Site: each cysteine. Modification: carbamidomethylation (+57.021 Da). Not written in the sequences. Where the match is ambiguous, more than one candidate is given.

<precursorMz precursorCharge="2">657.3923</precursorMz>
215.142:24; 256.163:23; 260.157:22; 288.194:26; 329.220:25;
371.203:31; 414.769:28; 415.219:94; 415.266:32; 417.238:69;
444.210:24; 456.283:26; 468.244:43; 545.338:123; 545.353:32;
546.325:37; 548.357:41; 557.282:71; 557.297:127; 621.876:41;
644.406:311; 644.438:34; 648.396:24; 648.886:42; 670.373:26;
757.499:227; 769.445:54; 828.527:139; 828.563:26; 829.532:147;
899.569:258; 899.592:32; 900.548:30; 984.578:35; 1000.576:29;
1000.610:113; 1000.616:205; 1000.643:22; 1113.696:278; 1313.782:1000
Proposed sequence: AEITAALVKELR (99%)
Modified residues: none
Chemical formula: C58H104N16O18
Theoretical neutral mass: 1312.7715 Da
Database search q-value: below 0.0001
Taxon: Caulobacter vibrioides
Precursor neutral mass: 1312.770 Da
Order not fixed by the main ion series: E10-R12
Annotated peaks:
215.142:24 <unassigned>; 256.163:23 <unassigned>; 260.157:22 <unassigned>; 288.194:26 <unassigned>; 329.220:25 <unassigned>;
371.203:31 <unassigned>; 414.769:28 <y7^2>; 415.219:94 <b4>; 415.266:32 <unassigned>; 417.238:69 <y3>;
444.210:24 <unassigned>; 456.283:26 <unassigned>; 468.244:43 <b5-H2O>; 545.338:123 <y4>; 545.353:32 <unassigned>;
546.325:37 <unassigned>; 548.357:41 <y10-H2O^2>; 557.282:71 <unassigned>; 557.297:127 <b6>; 621.876:41 <y11^2>;
644.406:311 <y5>; 644.438:34 <unassigned>; 648.396:24 <precursor-H2O^2>; 648.886:42 <precursor-NH3^2>; 670.373:26 <b7>;
757.499:227 <y6>; 769.445:54 <b8>; 828.527:139 <y7>; 828.563:26 <unassigned>; 829.532:147 <y7 isotope>;
899.569:258 <y8>; 899.592:32 <unassigned>; 900.548:30 <unassigned>; 984.578:35 <unassigned>; 1000.576:29 <unassigned>;
1000.610:113 <unassigned>; 1000.616:205 <y9>; 1000.643:22 <unassigned>; 1113.696:278 <y10>; 1313.782:1000 <precursor>

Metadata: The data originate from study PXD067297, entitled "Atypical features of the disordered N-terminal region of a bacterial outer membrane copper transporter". organism=Caulobacter vibrioides NA1000. The proteins underwent trypsin digestion. Spectrometer: timsTOF Pro.